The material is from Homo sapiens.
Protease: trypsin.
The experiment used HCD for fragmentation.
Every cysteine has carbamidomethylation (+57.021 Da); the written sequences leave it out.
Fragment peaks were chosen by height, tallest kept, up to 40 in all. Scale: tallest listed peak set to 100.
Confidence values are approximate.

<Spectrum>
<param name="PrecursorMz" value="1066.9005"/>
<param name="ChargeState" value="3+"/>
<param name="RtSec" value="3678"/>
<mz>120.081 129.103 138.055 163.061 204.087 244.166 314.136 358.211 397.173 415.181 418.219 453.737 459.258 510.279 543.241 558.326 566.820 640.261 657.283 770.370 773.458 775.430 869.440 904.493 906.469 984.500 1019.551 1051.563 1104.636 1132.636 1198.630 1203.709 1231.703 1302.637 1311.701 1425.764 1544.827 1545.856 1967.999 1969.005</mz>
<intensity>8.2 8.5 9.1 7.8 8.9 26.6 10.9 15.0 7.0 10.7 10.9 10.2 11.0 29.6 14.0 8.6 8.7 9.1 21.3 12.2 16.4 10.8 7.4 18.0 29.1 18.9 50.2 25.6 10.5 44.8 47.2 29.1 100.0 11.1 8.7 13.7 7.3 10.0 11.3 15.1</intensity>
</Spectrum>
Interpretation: FNRPFLMIIVPTDTQNIFFMSKVTNPK
ID confidence: 0.99
Modifications: none | Molecular formula: C149H232N36O38S2 | Calculated mass: 3197.6770 Da | Protein match: Alpha-1-antichymotrypsin (SERPINA3, P01011) | Taxon: Homo sapiens | Observed mass: 3197.680 Da | Stretches of unproven order: F1-R3, P4-L6, P11-D13, T14-Q15, N16-I17, S21-K22, P26-K27
Ions assigned: Imm-F 120.08 | y1-H2O+ 129.10 | y2+ 244.17 | internal PTD 314.14 | y3+ 358.21 | internal PTDT 415.18 | b3+ 418.22 | b7++ 453.74 | y4+ 459.26 | b8++ 510.28 | internal PTDTQ 543.24 | y5+ 558.33 | b9++ 566.82 | internal PTDTQN 657.28 | y7+ 773.46 | b6+ 775.43 | y8+ 904.49 | b7+ 906.47 | y17++ 984.50 | b8+ 1019.55 | y9+ 1051.56 | a9+ 1104.64 | b9+ 1132.64 | y10+ 1198.63 | a10+ 1203.71 | b10+ 1231.70 | y12+ 1425.76 | b13+ 1544.83 | y17+ 1968.00 | y17+ isotope 1969.01